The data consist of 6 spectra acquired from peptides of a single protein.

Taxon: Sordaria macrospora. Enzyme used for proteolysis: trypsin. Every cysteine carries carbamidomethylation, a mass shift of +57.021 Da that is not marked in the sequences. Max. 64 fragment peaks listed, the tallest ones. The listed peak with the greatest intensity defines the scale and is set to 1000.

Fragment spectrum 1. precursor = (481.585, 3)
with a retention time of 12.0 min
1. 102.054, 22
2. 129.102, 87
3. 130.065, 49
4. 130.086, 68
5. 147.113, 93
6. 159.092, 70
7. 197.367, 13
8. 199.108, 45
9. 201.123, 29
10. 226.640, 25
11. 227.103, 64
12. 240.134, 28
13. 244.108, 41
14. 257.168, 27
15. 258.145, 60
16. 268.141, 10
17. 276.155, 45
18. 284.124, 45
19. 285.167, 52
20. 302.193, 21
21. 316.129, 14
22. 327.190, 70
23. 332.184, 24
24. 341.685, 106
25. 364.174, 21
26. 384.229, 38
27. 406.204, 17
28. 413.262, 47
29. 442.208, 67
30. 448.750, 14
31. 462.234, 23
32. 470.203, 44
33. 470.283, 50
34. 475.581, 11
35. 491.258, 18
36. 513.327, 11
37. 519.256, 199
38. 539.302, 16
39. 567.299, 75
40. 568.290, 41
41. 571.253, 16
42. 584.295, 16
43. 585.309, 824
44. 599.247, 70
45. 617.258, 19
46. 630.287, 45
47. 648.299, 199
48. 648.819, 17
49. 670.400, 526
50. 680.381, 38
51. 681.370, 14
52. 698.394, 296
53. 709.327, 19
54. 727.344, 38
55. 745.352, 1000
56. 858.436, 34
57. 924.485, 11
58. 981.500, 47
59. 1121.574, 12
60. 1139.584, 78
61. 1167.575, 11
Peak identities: y1+ +K at 147.113; y2+ +E at 276.155; y3+ +W at 462.234; y4+ +G at 519.256; y5+ +E at 648.299; y6+ +P at 745.352; y7+ +L at 858.436; b2+ +RQ at 285.167; b3+ +K at 413.262; b4+ +G at 470.283; b5+ +D at 585.309; b6+ +L at 698.394; b8+ +PE at 924.485; b9++ +G at 491.258; b10++ +W at 584.295; b11++ +E at 648.819; y1-H2O+ at 129.102; y1-NH3+ at 130.086; y2-H2O+ at 258.145; y5-H2O+ at 630.287; y6-H2O+ at 727.344; y6-H2O++ at 364.174; b2-NH3+ at 268.141; b4-H2O++ at 226.640; b5-H2O+ at 567.299; b6-H2O+ at 680.381; b6-NH3+ at 681.370; a6+ at 670.400; precursor-H2O+++ at 475.581; internal PE-CO at 199.108; internal PE at 227.103; internal GW at 244.108; internal PEG at 284.124; internal WE at 316.129; internal PEGW at 470.203; internal PEGWE at 599.247; immonium E at 102.054; immonium W at 159.092
Potential peptides:
1) RQKGDLPEGWEK 99%

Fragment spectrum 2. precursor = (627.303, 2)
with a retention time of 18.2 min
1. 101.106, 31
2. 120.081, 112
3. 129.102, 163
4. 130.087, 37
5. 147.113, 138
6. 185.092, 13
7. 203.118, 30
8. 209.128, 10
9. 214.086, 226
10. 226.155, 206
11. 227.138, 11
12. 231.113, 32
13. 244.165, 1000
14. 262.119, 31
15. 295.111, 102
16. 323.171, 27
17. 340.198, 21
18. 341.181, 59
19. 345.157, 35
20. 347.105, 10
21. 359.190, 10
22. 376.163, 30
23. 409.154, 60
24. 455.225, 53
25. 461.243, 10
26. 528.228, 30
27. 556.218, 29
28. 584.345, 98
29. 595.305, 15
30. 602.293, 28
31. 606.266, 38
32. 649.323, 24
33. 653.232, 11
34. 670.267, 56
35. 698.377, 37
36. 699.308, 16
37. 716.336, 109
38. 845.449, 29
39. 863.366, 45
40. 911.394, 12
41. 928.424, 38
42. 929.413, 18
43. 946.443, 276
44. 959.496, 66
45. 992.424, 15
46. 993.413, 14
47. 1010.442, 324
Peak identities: y1+ +K at 147.113; y2+ +P at 244.165; y3+ +D at 359.190; y5+ +PK at 584.345; y6+ +N at 698.377; y7+ +F at 845.449; y8+ +N at 959.496; b2+ +FM[Oxidation] at 295.111; b3+ +N at 409.154; b4+ +F at 556.218; b5+ +N at 670.267; b8+ +PKD at 1010.442; y1-H2O+ at 129.102; y1-NH3+ at 130.087; y2-H2O+ at 226.155; y2-NH3+ at 227.138; y3-H2O+ at 341.181; b2-CH4SO+ at 231.113; b3-CH4SO+ at 345.157; b5-CH4SO+ at 606.266; b5-NH3+ at 653.232; b8-CH4SO+ at 946.443; b8-H2O+ at 992.424; b8-NH3+ at 993.413; a4+ at 528.228; precursor-CH4SO++ at 595.305; internal NF at 262.119; internal NPK at 340.198; internal NFN at 376.163; internal NPKD at 455.225; immonium K at 101.106; immonium F at 120.081
Potential peptides:
1) FM[Oxidation]NFNPKDPK 99%

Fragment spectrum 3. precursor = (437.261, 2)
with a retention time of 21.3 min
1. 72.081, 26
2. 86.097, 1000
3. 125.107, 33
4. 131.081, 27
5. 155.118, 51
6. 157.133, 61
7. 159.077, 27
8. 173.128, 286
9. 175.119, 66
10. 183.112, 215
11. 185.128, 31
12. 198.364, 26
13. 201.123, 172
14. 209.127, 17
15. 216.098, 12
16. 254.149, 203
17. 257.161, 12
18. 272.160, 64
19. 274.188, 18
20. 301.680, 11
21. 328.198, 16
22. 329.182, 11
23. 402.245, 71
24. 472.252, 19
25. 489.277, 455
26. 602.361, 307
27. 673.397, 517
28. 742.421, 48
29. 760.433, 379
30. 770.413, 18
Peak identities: y1+ +R at 175.119; y2+ +V at 274.188; y3+ +Q at 402.245; y4+ +S at 489.277; y5+ +L at 602.361; y6+ +A at 673.397; y7+ +S at 760.433; b2+ +LS at 201.123; b3+ +A at 272.160; y2-NH3+ at 257.161; y4-NH3+ at 472.252; y6-H2O++ at 328.198; y7-H2O+ at 742.421; b2-H2O+ at 183.112; b3-H2O+ at 254.149; a2+ at 173.128; internal SA-CO at 131.081; internal AL-CO at 157.133; internal SA at 159.077; internal AL at 185.128; internal SQ at 216.098; internal LSQ at 329.182; immonium V at 72.081; immonium L/I at 86.097
Potential peptides:
1) LSALSQVR 99%

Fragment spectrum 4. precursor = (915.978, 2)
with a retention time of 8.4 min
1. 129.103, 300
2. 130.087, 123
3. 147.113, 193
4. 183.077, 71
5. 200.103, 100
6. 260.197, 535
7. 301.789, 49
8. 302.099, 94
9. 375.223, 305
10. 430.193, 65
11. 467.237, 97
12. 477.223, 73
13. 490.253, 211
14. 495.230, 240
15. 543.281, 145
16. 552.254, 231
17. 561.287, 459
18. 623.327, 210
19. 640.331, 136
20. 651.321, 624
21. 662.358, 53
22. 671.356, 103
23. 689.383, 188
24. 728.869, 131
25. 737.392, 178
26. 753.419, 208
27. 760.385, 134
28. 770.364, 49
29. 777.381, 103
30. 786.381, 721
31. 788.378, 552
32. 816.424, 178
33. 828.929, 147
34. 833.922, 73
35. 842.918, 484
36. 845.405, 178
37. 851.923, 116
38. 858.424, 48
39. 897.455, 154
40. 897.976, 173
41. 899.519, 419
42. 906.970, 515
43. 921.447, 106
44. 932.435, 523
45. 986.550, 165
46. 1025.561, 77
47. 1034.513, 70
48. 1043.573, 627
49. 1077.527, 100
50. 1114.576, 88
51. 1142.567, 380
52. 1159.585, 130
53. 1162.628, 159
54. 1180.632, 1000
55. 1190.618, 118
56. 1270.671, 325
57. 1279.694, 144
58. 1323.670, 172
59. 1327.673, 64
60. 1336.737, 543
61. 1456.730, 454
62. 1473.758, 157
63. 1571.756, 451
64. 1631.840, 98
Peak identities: y1+ +K at 147.113; y2+ +I at 260.197; y3+ +D at 375.223; y4+ +D at 490.253; y5+ +A at 561.287; y6+ +K at 689.383; y8+ +PL at 899.519; y9+ +S at 986.550; y10+ +G at 1043.573; y11+ +H at 1180.632; y12+ +V at 1279.694; y13+ +G at 1336.737; y14++ +H at 737.392; y16+ +GT at 1631.840; y16++ at 816.424; b2+ +AQ at 200.103; b5+ +GTH at 495.230; b6+ +G at 552.254; b7+ +V at 651.321; b8+ +H at 788.378; b9+ +G at 845.405; b10+ +S at 932.435; b12+ +PL at 1142.567; b13+ +K at 1270.671; b14++ +A at 671.356; b15+ +D at 1456.730; b15++ at 728.869; b16+ +D at 1571.756; b16++ at 786.381; b17++ +I at 842.918; y1-H2O+ at 129.103; y1-NH3+ at 130.087; y5-H2O+ at 543.281; y10-H2O+ at 1025.561; y11-H2O+ at 1162.628; b2-NH3+ at 183.077; b5-H2O+ at 477.223; b8-H2O+ at 770.364; b14-H2O++ at 662.358; b16-H2O++ at 777.381; b17-H2O++ at 833.922; a5+ at 467.237; a7+ at 623.327; a8+ at 760.385; a12+ at 1114.576; precursor-H2O++ at 906.970; internal ADD at 302.099; internal KADD at 430.193; internal PLKADD at 640.331
Potential peptides:
1) AQGTHGVHGSPLKADDIK 99%

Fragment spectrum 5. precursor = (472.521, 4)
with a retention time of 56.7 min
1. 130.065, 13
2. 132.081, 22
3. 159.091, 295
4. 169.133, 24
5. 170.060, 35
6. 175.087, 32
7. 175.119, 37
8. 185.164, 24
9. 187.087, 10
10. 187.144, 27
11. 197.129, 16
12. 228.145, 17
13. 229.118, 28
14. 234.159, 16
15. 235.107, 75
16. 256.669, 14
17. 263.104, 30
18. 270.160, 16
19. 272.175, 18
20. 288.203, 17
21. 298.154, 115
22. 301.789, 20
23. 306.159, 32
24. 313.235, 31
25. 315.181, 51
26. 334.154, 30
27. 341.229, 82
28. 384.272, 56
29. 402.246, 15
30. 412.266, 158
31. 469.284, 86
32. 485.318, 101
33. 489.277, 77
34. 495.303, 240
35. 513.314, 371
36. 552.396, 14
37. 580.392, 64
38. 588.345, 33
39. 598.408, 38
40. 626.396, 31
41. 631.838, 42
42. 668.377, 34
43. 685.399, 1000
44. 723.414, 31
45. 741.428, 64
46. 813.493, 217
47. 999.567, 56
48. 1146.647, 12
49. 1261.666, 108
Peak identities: y1+ +R at 175.119; y2+ +I at 288.203; y3+ +N at 402.246; y4+ +S at 489.277; y5+ +V at 588.345; y6+ +P at 685.399; y7+ +K at 813.493; y8+ +W at 999.567; y9+ +F at 1146.647; y10+ +D at 1261.666; b2+ +RA at 228.145; b3+ +L at 341.229; b4+ +A at 412.266; b5+ +T at 513.314; b6+ +I at 626.396; b7+ +D at 741.428; y6-NH3+ at 668.377; b5-H2O+ at 495.303; b7-H2O+ at 723.414; a3+ at 313.235; a4+ at 384.272; a5+ at 485.318; internal PV-CO at 169.133; internal PV at 197.129; internal ID at 229.118; internal DF-CO at 235.107; internal DF at 263.104; internal FW-CO at 306.159; internal WK at 315.181; internal FW at 334.154; immonium W at 159.091
Potential peptides:
1) RALATIDFWKPVSNIR 99%

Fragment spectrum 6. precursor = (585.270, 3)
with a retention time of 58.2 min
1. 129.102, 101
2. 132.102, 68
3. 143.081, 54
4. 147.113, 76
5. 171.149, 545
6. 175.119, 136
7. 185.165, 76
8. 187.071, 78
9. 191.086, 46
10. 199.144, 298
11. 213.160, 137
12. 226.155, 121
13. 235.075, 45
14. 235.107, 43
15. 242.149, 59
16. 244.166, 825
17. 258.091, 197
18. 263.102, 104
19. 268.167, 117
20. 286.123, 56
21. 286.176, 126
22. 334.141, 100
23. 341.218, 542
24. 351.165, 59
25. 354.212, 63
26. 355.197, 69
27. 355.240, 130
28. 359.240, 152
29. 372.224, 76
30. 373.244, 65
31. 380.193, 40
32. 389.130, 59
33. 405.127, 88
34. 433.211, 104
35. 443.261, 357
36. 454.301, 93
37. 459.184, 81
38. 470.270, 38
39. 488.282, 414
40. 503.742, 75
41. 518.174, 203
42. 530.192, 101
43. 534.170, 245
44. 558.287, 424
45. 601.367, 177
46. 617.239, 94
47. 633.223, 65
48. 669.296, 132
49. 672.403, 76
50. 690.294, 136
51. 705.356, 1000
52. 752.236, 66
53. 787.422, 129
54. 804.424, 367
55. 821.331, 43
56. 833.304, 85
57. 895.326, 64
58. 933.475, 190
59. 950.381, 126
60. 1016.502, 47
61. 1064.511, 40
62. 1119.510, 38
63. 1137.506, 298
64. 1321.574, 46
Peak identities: y1+ +K at 147.113; y2+ +P at 244.166; y3+ +Q at 372.224; y4+ +A at 443.261; y5+ +D at 558.287; y6+ +F at 705.356; y7+ +V at 804.424; y8+ +E at 933.475; y9+ +M at 1064.511; b2+ +VV at 199.144; b3+ +S at 286.176; b4+ +M[Oxidation] at 433.211; b6+ +PC at 690.294; b7+ +M at 821.331; b8+ +E at 950.381; y1-H2O+ at 129.102; y2-H2O+ at 226.155; y3-H2O+ at 354.212; y3-NH3+ at 355.197; b3-H2O+ at 268.167; a2+ at 171.149; internal DA at 187.071; internal SM[Oxidation] at 235.075; internal FD-CO at 235.107; internal PC at 258.091; internal FD at 263.102; internal VSM[Oxidation] at 334.141; internal PCM at 389.130; internal M[Oxidation]PC at 405.127; internal PCME at 518.174; internal PCMEV at 617.239
Potential peptides:
1) VVSM[Oxidation]PCMEVFDAQPK 95%

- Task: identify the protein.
  Transketolase (SMACR_04018, A0A8S8ZPE7).

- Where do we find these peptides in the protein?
  FMNFNPKDPK (48-57), AQGTHGVHGSPLKADDIK (258-275), RQKGDLPEGWEK (334-345), LSALSQVR (455-462), VVSMPCMEVFDAQPK (586-600), RALATIDFWKPVSNIR (660-675).

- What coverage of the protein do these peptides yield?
  They cover 12% of the protein, 79 of its 686 residues.